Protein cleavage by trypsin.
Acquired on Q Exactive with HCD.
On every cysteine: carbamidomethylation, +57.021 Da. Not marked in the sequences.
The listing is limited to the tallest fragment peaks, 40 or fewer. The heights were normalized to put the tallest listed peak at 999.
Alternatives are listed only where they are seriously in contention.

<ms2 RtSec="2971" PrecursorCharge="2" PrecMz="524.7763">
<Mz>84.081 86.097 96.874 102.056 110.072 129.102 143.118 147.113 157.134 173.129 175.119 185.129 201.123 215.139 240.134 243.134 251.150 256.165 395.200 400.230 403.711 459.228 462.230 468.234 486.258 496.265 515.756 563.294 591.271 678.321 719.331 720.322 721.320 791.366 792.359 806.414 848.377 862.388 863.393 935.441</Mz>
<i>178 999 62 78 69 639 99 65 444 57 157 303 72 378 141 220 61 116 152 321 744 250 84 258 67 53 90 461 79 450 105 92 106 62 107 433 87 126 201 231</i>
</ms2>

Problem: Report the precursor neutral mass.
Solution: With 1.00728 as the proton mass, (m/z − 1.00728) × 2 = 1047.538 Da.

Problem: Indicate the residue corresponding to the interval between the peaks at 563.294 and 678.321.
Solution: Peak-to-peak difference 115.027; matches aspartate (D), residue mass 115.027.

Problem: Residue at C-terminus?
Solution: R, arginine.

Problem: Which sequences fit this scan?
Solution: IEKDYPQR
Confidence in the match: high

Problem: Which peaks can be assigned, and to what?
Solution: immonium K-NH3 at 84.08; immonium L/I at 86.10; immonium E at 102.06; y1 at 175.12; a2 at 215.14; b2 at 243.13; y6-NH3++ at 395.20; y3 at 400.23; y6++ at 403.71; y7-H2O++ at 459.23; y7++ at 468.23; b4 at 486.26; y4 at 563.29; y5 at 678.32; y6 at 806.41
Looks chimeric with: LSEQETGER [z=2] - b2 at 201.12; y4 at 462.23; y5 at 591.27; y6 at 719.33; y7 at 848.38